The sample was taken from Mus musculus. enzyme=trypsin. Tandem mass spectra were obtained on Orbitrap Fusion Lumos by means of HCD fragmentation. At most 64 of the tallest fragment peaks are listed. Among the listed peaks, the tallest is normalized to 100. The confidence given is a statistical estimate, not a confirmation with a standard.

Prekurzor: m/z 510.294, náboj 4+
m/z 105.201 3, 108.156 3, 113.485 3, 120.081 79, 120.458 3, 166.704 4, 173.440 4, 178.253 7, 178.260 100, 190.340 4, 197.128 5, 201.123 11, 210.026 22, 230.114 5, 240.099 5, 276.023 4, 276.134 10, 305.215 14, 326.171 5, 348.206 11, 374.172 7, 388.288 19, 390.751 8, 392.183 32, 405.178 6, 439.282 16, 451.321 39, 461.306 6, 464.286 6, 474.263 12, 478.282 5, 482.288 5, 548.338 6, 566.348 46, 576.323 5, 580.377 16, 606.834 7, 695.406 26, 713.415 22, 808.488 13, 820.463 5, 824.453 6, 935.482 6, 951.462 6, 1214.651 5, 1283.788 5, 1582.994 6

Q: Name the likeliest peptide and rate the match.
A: FK(+304.21)DIFQEIFDK(+304.21)
Reliability: 99%

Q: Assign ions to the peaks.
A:
m/z 120.081: F immonium
m/z 276.134: internal FQ
m/z 305.215: whole tag
m/z 348.206: b3++
m/z 405.178: internal FQE
m/z 451.321: y1+
m/z 478.282: b5++
m/z 548.338: y2-H2O+
m/z 566.348: y2+
m/z 580.377: b2+
m/z 606.834: b7++
m/z 695.406: b3+
m/z 713.415: y3+
m/z 808.488: b4+

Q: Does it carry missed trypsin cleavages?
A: 1, located after K2.

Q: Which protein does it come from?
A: Isocitrate dehydrogenase [NADP], mitochondrial (Idh2, P54071), residues 262 to 272.

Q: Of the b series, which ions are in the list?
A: b2, b3, b4, b5 and b7.